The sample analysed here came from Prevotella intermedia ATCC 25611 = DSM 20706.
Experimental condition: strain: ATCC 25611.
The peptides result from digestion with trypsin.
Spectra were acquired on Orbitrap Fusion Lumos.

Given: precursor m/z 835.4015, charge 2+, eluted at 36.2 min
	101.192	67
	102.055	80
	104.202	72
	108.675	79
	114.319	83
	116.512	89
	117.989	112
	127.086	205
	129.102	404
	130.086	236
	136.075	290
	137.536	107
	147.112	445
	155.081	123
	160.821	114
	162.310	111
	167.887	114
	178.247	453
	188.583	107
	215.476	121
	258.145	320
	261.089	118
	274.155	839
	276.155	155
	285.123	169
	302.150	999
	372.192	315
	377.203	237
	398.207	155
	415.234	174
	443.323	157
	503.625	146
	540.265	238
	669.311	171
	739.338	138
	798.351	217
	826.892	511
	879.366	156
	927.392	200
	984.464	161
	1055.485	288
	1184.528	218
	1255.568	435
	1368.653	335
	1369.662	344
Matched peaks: imm(E) = 102.055; a1 = 127.086; y1-H2O = 129.102; y1-NH3 = 130.086; imm(Y) = 136.075; y1 = 147.112; b1 = 155.081; y2-H2O = 258.145; a2 = 274.155; y2 = 276.155; b2-NH3 = 285.123; b2 = 302.150; y3 = 377.203; b3-NH3 = 398.207; b3 = 415.234; y4 = 540.265; y5 = 669.311; y6 = 798.351; parent-NH3^2 = 826.892; y7 = 927.392; b8-NH3 = 984.464; y8 = 1055.485; y9 = 1184.528; y10 = 1255.568; y11 = 1368.653; y11 iso1 = 1369.662
Sequence: [+26.0157]-QFLAEKEEEYTEK, probability 80%; alternatively none of these, probability 20%
Neutral mass: 1668.788 Da